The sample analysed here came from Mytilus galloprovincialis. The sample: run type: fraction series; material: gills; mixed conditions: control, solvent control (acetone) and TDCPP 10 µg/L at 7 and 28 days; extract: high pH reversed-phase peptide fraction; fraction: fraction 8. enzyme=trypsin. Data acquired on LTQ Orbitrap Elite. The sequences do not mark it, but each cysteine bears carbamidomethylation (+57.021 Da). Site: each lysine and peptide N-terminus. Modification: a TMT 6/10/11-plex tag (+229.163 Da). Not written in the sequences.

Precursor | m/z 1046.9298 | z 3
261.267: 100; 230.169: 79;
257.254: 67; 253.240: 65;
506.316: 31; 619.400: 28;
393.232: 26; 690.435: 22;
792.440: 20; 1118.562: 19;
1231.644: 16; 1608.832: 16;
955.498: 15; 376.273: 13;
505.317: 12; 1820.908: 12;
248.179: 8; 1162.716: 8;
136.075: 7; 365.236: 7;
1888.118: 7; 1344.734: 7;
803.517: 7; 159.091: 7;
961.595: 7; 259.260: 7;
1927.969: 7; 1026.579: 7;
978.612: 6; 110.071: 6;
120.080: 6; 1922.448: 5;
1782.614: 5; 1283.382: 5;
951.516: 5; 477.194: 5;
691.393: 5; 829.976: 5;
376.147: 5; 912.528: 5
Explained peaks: 376.273 is y1 +K, 505.317 is y2 +E, 691.393 is y3 +W, 792.440 is y4 +T, 955.498 is y5 +Y, 1118.562 is y6 +Y, 1231.644 is y7 +L, 1344.734 is y8 +L, 1608.832 is y10 +YT, 1820.908 is y12 +PD, 393.232 is b1 +Y, 506.316 is b2 +L, 619.400 is b3 +I, 690.435 is b4 +A, 803.517 is b5 +L, 961.595 is b7 +TG, 365.236 is a1, 376.147 is int PDY, 477.194 is int PDYT, 136.075 is immonium Y, 159.091 is immonium W, 230.169 is intact tag
Rank 1: YLIALTGKPDYTLLYYTWEK
Confidence: 0.99
Share of listed intensity explained: 53%
Stretches of unproven order: T6-G7, P9-D10, Y11-T12